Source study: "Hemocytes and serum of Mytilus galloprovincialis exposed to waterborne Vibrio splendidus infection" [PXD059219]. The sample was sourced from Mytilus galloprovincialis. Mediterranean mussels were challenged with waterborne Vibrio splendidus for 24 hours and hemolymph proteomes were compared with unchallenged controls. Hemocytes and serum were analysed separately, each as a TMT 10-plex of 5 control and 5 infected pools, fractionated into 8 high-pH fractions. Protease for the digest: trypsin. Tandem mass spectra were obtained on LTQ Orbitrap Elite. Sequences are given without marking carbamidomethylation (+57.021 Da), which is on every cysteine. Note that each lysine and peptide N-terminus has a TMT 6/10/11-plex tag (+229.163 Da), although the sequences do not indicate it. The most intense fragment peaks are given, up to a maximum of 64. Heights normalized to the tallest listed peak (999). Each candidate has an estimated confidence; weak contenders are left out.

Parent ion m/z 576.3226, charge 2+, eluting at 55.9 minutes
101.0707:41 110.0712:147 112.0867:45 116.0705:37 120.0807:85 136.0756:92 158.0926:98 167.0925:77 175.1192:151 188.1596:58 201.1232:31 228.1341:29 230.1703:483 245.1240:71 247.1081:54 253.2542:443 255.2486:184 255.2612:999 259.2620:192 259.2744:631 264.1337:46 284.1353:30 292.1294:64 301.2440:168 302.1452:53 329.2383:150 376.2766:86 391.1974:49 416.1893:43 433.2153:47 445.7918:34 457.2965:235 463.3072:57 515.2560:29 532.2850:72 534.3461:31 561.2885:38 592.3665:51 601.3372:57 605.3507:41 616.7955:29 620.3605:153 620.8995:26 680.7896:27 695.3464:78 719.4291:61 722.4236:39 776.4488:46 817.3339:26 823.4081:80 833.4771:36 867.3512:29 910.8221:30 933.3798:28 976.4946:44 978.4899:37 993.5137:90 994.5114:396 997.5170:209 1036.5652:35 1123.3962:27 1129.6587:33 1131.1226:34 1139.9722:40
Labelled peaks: 230.1703 is cleaved tag | 457.2965 is b2 | 301.2440 is a1 | 620.3605 is b3 | 175.1192 is y1 | 329.2383 is b1 | 158.0926 is y1-NH3 | 136.0756 is imm. Y | 823.4081 is y8 | 695.3464 is y7 | 532.2850 is y6 | 245.1240 is y2-NH3 | 719.4291 is b4 | 302.1452 is y3-NH3 | 592.3665 is a3 | 391.1974 is internal QYV | 433.2153 is y5 | 776.4488 is b5 | 112.0867 is imm. R-NH3 | 416.1893 is y5-NH3 | 101.0707 is imm. Q | 833.4771 is b6 | 515.2560 is y6-NH3
Match: VQYVGGGSR (99%)
Modifications: only the fixed ones; Calculated monoisotopic mass: 1150.6298 Da; Precursor error: +0.8 ppm; Backbone bonds with an ion: 7 of 8; Protein match: Uncharacterized protein (MGAL_10B071617, A0A8B6BS24); Position in protein: 224-232; Protein's organism: Mytilus galloprovincialis; Measured neutral mass: 1150.631 Da; Residues whose order the peaks leave open: G7-S8